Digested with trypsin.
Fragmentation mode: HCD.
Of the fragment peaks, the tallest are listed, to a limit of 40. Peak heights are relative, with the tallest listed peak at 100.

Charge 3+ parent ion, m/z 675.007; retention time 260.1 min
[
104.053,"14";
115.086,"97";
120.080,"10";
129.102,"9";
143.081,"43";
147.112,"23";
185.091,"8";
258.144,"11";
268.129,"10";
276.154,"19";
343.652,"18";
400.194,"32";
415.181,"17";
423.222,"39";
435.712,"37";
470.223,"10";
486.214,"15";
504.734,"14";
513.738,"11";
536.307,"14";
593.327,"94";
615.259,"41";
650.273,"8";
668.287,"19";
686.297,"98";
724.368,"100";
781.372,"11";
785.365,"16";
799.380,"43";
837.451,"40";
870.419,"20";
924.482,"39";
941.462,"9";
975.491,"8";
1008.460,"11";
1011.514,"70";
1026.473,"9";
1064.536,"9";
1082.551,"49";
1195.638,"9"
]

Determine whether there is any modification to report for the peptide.
Yes, the peptide is modified: carbamylation on the N-terminus.

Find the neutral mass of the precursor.
The value is 2021.999 Da, the product of (m/z − 1.00728) and 3.

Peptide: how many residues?
Number of residues: 19.

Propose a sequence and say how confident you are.
(carb)-VPSTEAEALASSLMGLFEK - 95%

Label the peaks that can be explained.
y6 (724.368), a1 (115.086), y5 (593.327), y9 (1011.514), y10 (1082.551), b1 (143.081), PSTEAE internal (615.259), y7 (837.451), y8 (924.482), y3 (423.222), y1 (147.112), y2 (276.154), PSTE internal (415.181), PSTEA internal (486.214), y4 (536.307), imm(M) (104.053), y2-H2O (258.144), imm(F) (120.080), y11 (1195.638), y10-H2O (1064.536), y1-H2O (129.102), b9 (941.462), PS internal (185.091)

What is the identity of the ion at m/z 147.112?
That peak, m/z 147.112, is y1: the last residue (K), charge 1+.

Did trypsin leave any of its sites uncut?
No site was missed.

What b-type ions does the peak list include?
b1 and b9.